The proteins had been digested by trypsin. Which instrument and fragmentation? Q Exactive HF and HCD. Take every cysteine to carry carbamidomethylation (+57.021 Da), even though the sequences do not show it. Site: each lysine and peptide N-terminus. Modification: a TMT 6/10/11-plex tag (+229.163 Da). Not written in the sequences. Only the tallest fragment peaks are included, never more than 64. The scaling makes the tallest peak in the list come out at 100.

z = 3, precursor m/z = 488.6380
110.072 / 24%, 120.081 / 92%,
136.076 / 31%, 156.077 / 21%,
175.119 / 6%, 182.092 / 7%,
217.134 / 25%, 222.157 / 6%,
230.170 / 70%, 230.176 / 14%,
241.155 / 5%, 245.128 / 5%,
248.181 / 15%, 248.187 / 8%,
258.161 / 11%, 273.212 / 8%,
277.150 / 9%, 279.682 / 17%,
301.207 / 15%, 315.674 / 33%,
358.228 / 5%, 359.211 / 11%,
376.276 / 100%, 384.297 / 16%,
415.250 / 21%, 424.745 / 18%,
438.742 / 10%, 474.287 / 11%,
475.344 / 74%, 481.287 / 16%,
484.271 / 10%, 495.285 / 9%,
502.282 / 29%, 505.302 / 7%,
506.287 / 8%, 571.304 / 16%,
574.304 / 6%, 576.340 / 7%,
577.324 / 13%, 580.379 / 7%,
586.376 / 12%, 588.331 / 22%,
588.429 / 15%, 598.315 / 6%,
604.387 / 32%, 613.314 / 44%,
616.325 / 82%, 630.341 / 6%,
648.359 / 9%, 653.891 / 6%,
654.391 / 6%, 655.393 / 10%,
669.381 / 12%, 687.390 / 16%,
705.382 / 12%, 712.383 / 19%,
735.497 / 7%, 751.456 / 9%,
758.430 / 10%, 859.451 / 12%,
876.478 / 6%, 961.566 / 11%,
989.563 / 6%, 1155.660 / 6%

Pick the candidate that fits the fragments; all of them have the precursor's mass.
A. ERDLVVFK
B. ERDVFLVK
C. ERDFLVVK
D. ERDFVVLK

The answer is ERDVFLVK, option B. The matched b and y ions number 5 for A, 12 for B, 8 for C and 8 for D.

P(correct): 99%
Assigned peaks: 120.08 [imm. F]; 230.17 [tag ion]; 258.16 [b2^2]; 315.67 [b3^2]; 359.21 [b1]; 376.28 [y1]; 438.74 [b5^2]; 475.34 [y2]; 495.29 [b6^2]; 588.43 [y3]; 613.31 [b3-NH3]; 630.34 [b3]; 712.38 [b4-NH3]; 735.50 [y4]; 859.45 [b5-NH3]; 876.48 [b5]; 961.57 [a6]; 989.56 [b6]